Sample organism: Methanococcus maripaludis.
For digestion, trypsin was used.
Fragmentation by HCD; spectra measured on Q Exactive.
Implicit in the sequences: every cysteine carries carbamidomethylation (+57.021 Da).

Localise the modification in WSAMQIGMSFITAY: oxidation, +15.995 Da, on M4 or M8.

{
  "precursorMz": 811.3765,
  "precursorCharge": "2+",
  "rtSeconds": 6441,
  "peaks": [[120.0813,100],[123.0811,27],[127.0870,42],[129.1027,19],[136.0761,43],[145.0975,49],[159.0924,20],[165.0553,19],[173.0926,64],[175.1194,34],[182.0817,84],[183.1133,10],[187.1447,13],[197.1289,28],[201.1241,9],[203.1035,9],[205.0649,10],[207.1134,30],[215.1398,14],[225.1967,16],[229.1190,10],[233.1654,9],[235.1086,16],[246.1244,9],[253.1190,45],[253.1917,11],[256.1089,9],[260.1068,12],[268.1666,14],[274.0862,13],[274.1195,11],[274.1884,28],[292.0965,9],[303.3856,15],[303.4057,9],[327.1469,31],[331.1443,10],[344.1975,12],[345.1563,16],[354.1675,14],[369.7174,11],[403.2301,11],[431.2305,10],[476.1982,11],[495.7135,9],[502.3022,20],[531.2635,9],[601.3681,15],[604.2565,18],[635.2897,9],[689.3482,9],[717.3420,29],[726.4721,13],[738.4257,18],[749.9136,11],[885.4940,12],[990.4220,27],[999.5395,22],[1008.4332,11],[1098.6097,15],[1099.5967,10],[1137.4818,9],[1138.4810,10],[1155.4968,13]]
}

What is seen for b4+ at 476.1982, b5+ at 604.2565 and b6+ at 717.3420 fits M8 and does not fit M4. M8 is the modified position, so the peptide reads WSAMQIGM(ox)SFITAY.

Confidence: 99%
Peak labels:
immonium F	120.0813
immonium Y	136.0761
TA-CO internal	145.0975
immonium W	159.0924
TA internal	173.0926
y1+	182.0817
IT-CO internal	187.1447
IT-H2O internal	197.1289
GM(ox) internal	205.0649
IT internal	215.1398
y2-H2O+	235.1086
a2+	246.1244
y2+	253.1190
b2-H2O+	256.1089
MQ internal	260.1068
GM(ox)S-H2O internal	274.0862
b2+	274.1195
GM(ox)S internal	292.0965
b3-H2O+	327.1469
AMQ internal	331.1443
b3+	345.1563
y3+	354.1675
b4+	476.1982
b5+	604.2565
a6+	689.3482
b6+	717.3420
b9-H2O+	990.4220
b9+	1008.4332
b10-H2O+	1137.4818
b10-NH3+	1138.4810
b10+	1155.4968